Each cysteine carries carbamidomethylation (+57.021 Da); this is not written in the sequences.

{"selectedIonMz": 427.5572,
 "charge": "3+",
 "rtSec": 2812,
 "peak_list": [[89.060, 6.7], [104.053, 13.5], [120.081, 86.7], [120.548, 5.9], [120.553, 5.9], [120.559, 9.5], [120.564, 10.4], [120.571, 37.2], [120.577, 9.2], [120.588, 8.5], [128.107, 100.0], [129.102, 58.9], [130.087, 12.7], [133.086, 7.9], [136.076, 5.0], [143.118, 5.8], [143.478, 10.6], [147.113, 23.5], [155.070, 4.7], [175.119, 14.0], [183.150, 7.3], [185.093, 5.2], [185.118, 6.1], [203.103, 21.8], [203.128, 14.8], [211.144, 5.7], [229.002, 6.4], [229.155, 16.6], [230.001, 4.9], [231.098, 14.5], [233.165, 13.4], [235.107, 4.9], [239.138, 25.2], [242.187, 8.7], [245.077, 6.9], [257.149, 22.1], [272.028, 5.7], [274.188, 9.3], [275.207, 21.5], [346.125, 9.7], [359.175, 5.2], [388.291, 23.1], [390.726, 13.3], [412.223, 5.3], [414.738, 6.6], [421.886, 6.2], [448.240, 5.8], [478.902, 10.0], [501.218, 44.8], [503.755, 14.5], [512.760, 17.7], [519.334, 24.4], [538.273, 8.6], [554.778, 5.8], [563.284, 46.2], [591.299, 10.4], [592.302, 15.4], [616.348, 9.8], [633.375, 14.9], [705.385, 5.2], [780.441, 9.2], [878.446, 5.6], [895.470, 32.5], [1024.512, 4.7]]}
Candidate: [+42.0106]-ITEDFNMLKK, 0.90
Mods: acetylation on the N-terminus
Formula: C57H93N13O18S
Precursor error: +1.2 ppm
Share of listed intensity explained: 71%
Backbone bonds with an ion: 9 of 9
From protein: Mitotic chromosome and X-chromosome-associated protein mix-1 (mix-1, Q09591)
Protein positions: 1023-1032
Species: Caenorhabditis elegans
Measured neutral mass: 1279.650 Da
Fragment assignments: 104.053: immonium M; 120.081: immonium F; 128.107: a1; 129.102: y1-18; 130.087: y1-17; 147.113: y1; 203.103: int(TE-28); 229.155: a2; 231.098: int(TE); 239.138: b2-18; 242.187: int(LK); 245.077: int(ED); 257.149: b2; 275.207: y2; 346.125: int(TED); 359.175: int(NML); 388.291: y3; 390.726: y6^2+; 421.886: precursor-17^3+; 448.240: y7^2+; 501.218: b4; 503.755: y8-18^2+; 512.760: y8^2+; 519.334: y4; 563.284: y9^2+; 616.348: y5-17; 633.375: y5; 780.441: y6; 878.446: y7-17; 895.470: y7; 1024.512: y8

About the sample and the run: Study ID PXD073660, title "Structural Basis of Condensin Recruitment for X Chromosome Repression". Species sampled: Caenorhabditis elegans. Sample details: treatment: BS3 cross-linking; dose: 0.5 mM BS3; extract: in-gel trypsin digest of cross-linked bands. The digest was prepared with trypsin. The peptides were measured on Orbitrap Ascend.